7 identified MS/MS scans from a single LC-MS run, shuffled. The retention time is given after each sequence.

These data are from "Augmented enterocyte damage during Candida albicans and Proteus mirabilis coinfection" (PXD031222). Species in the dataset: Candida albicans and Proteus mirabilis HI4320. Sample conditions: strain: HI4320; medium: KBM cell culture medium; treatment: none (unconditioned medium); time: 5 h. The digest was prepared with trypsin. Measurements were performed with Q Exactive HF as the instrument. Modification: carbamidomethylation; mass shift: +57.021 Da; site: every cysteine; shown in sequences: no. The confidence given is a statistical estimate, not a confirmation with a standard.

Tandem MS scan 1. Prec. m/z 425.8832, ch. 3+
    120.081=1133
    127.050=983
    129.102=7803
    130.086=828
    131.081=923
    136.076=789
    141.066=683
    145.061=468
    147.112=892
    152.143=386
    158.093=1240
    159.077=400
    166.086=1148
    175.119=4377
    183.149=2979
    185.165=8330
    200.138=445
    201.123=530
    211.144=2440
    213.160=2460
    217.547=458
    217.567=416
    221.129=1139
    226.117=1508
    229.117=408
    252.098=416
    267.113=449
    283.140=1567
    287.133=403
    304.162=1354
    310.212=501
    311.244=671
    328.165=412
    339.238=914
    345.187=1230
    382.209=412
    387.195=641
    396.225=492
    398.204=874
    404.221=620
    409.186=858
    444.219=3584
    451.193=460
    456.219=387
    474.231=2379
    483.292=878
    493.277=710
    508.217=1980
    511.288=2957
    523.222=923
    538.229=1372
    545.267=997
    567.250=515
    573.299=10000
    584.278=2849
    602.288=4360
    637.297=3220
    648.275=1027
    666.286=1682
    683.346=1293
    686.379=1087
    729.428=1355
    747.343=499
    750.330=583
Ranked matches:
* GDKPLVGTGM[Oxidation]ER, probability 99%
Peak identities: y_1+ +R 175.119, y_2+ +E 304.162, y_3+ +M[Oxidation] 451.193, y_4+ +G 508.217, y_6+ +GT 666.286, b_4+ 398.204, b_5+ +L 511.288, y_1-NH3+ 158.093, y_2-NH3+ 287.133, y_3-CH4SO+ 387.195, y_4-CH4SO+ 444.219, y_5-CH4SO+ 545.267, y_6-CH4SO+ 602.288, y_6-H2O+ 648.275, y_7-H2O+ 747.343, b_3-H2O+ 283.140, b_5-H2O+ 493.277, b_9-H2O++ 404.221, a_2+ 145.061, a_5+ 483.292, PLV internal 310.212, KPL internal 339.238
Retention time: 19.1 min

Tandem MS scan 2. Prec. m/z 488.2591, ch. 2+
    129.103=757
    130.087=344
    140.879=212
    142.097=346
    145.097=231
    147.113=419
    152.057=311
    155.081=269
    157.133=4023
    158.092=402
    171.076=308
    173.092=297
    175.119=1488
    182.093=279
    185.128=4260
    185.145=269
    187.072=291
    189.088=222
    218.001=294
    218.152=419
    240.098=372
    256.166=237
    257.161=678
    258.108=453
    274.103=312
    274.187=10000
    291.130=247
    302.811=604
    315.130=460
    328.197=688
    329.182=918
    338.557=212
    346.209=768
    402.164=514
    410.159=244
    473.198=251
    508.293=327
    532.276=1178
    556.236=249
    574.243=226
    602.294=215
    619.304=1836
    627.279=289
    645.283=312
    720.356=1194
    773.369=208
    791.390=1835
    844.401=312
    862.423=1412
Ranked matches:
* IAATSGEQAK, probability 99%
Peak identities: y_1+ +K 147.113, y_2+ +A 218.152, y_3+ +Q 346.209, y_5+ +GE 532.276, y_6+ +S 619.304, y_7+ +T 720.356, y_8+ +A 791.390, y_9+ +A 862.423, b_2+ +IA 185.128, b_3+ +A 256.166, y_1-H2O+ 129.103, y_1-NH3+ 130.087, y_3-H2O+ 328.197, y_3-NH3+ 329.182, y_8-H2O+ 773.369, a_2+ 157.133, AT-CO internal 145.097, AT-H2O internal 155.081, TS-H2O internal 171.076, AT internal 173.092, GE internal 187.072, TS internal 189.088, EQ-H2O internal 240.098, EQ internal 258.108, SGE internal 274.103, GEQ internal 315.130, SGEQ internal 402.164
Retention time: 15.8 min

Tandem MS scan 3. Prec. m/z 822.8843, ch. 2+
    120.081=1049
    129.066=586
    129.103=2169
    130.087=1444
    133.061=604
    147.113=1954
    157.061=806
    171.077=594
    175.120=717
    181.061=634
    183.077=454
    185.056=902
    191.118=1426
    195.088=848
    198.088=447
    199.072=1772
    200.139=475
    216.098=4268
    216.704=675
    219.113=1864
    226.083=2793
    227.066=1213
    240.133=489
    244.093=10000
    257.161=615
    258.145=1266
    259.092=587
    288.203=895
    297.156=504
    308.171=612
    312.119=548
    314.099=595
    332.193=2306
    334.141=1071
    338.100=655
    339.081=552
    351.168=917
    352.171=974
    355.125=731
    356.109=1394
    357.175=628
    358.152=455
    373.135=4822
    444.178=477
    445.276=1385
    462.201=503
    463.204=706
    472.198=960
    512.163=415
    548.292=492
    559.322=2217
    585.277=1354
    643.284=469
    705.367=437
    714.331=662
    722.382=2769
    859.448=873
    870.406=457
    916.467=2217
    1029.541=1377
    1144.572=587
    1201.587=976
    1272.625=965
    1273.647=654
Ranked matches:
* NEEAGDIGHYNLGQK, probability 99%
Peak identities: y_1+ +K 147.113, y_3+ +GQ 332.193, y_4+ +L 445.276, y_5+ +N 559.322, y_6+ +Y 722.382, y_7+ +H 859.448, y_8+ +G 916.467, y_9+ +I 1029.541, y_10+ +D 1144.572, y_11+ +G 1201.587, y_12+ +A 1272.625, b_2+ +NE 244.093, b_3+ +E 373.135, b_4+ +A 444.178, b_9++ 462.201, y_1-H2O+ 129.103, y_1-NH3+ 130.087, y_2-H2O+ 257.161, y_2-NH3+ 258.145, y_6-NH3+ 705.367, b_2-H2O+ 226.083, b_2-NH3+ 227.066, b_3-H2O+ 355.125, b_3-NH3+ 356.109, a_2+ 216.098, AG internal 129.066, GH internal 195.088, EE internal 259.092, IGH internal 308.171, AGDI internal 357.175, GHY internal 358.152, GHYN internal 472.198
Retention time: 34.6 min

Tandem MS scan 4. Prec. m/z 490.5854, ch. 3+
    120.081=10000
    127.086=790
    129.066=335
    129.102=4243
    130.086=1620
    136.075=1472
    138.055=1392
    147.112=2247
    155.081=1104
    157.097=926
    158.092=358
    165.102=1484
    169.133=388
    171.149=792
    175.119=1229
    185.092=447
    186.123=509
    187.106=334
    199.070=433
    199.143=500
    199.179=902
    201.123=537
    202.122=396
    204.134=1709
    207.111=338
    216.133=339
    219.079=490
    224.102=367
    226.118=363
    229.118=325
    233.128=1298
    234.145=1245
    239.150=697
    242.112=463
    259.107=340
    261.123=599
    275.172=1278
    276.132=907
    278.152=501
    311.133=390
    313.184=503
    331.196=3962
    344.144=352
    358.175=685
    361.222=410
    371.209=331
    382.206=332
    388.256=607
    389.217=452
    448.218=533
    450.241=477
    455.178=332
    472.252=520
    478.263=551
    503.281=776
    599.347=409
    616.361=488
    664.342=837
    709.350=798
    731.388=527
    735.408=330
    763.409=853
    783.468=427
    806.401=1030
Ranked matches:
* FQKPYPGSSFPSK, probability 99%
Peak identities: y_1+ +K 147.112, y_2+ +S 234.145, y_3+ +P 331.196, y_4+ +F 478.263, y_7+ +GSS 709.350, y_8+ +P 806.401, b_2+ +FQ 276.132, b_5+ +KPY 664.342, y_1-H2O+ 129.102, y_1-NH3+ 130.086, y_2-H2O+ 216.133, y_3-H2O+ 313.184, y_3-H2O++ 157.097, b_2-NH3+ 259.107, PG-CO internal 127.086, PG internal 155.081, PS internal 185.092, PGS-H2O internal 224.102, PY-CO internal 233.128, PGS internal 242.112, PY internal 261.123, PYP internal 358.175, KPY internal 389.217, imm. F 120.081, imm. Y 136.075
Another precursor seems to contribute: M[Oxidation]TDLDLAGK, 2+, precursor 490.24. Ions: y_2+ 204.134, y_3+ 275.172, y_4+ 388.256, y_5+ 503.281, y_6+ 616.361, y_7+ 731.388
Retention time: 36.6 min

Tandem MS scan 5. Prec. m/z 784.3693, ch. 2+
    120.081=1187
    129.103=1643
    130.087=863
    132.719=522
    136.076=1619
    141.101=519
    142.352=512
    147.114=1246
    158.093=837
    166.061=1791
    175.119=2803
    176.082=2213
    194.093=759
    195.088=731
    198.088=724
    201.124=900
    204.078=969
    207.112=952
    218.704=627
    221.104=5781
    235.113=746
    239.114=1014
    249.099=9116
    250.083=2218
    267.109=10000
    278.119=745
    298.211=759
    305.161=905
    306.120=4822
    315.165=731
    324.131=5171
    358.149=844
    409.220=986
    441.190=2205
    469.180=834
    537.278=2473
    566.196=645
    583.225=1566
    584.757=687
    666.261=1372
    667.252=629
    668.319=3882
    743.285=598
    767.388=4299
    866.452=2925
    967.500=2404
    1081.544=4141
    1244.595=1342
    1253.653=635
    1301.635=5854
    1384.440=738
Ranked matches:
* EHGYNTVVMGASFR, probability 99%
Peak identities: y_1+ +R 175.119, y_3+ +SF 409.220, y_5+ +GA 537.278, y_6+ +M 668.319, y_7+ +V 767.388, y_8+ +V 866.452, y_9+ +T 967.500, y_10+ +N 1081.544, y_12+ +GY 1301.635, b_2+ +EH 267.109, b_3+ +G 324.131, y_1-NH3+ 158.093, y_2-NH3+ 305.161, b_2-H2O+ 249.099, b_3-H2O+ 306.120, b_4-H2O+ 469.180, b_5-H2O+ 583.225, a_2+ 239.114, HG internal 195.088, TV internal 201.124, NTV internal 315.165, HGY internal 358.149, imm. F 120.081, imm. Y 136.076
Retention time: 56.8 min

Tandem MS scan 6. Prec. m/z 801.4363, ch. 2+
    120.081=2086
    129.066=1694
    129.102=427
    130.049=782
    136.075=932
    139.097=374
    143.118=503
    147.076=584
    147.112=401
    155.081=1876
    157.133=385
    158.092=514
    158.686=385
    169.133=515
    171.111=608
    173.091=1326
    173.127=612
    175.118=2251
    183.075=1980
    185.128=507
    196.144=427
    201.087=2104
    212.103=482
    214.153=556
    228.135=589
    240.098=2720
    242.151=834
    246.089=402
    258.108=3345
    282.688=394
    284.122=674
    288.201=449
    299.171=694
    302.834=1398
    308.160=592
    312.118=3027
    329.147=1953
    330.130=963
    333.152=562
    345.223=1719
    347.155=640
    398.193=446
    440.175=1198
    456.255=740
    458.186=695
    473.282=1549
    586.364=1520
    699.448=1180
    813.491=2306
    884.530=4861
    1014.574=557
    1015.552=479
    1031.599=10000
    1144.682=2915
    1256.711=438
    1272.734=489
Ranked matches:
* EAEQIFANLLQGLR, probability 99%
Peak identities: y_1+ +R 175.118, y_2+ +L 288.201, y_3+ +G 345.223, y_4+ +Q 473.282, y_5+ +L 586.364, y_6+ +L 699.448, y_7+ +N 813.491, y_8+ +A 884.530, y_9+ +F 1031.599, y_10+ +I 1144.682, y_11+ +Q 1272.734, b_2+ +EA 201.087, b_3+ +E 330.130, b_4+ +Q 458.186, y_1-NH3+ 158.092, y_4-NH3+ 456.255, y_9-NH3+ 1014.574, b_2-H2O+ 183.075, b_3-H2O+ 312.118, b_4-H2O+ 440.175, a_2+ 173.091, GL-CO internal 143.118, GL internal 171.111, QI-CO internal 214.153, NL internal 228.135, EQ-H2O internal 240.098, QI internal 242.151, EQ internal 258.108, ANL internal 299.171, AEQ internal 329.147, FAN internal 333.152, imm. F 120.081
Retention time: 162.9 min

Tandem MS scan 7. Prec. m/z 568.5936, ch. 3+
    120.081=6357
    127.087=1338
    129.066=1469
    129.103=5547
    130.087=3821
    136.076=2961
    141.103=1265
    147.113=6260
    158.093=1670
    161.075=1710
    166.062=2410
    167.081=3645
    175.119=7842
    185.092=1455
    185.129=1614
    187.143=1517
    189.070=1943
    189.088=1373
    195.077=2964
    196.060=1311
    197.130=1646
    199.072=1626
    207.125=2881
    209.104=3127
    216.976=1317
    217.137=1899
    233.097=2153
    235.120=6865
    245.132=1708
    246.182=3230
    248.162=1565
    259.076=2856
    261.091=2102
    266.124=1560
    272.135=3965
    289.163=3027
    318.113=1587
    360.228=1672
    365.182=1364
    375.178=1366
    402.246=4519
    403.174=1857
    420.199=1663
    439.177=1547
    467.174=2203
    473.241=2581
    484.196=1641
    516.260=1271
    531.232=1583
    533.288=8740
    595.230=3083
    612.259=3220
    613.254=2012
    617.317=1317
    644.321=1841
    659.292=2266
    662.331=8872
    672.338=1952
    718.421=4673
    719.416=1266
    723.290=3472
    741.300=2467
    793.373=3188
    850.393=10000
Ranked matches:
* EM[Oxidation]AHQQIGMEMLNR, probability 99%
Peak identities: y_1+ +R 175.119, y_2+ +N 289.163, y_3+ +L 402.246, y_4+ +M 533.288, y_5+ +E 662.331, y_6+ +M 793.373, y_7+ +G 850.393, b_6+ 741.300, y_1-NH3+ 158.093, y_2-NH3+ 272.135, y_4-NH3+ 516.260, y_5-H2O+ 644.321, y_8-H2O++ 473.241, b_2-H2O+ 259.076, b_4-H2O+ 467.174, b_5-H2O+ 595.230, b_6-H2O+ 723.290, GME internal 318.113, M[Oxidation]AHQ internal 484.196
Retention time: 52.1 min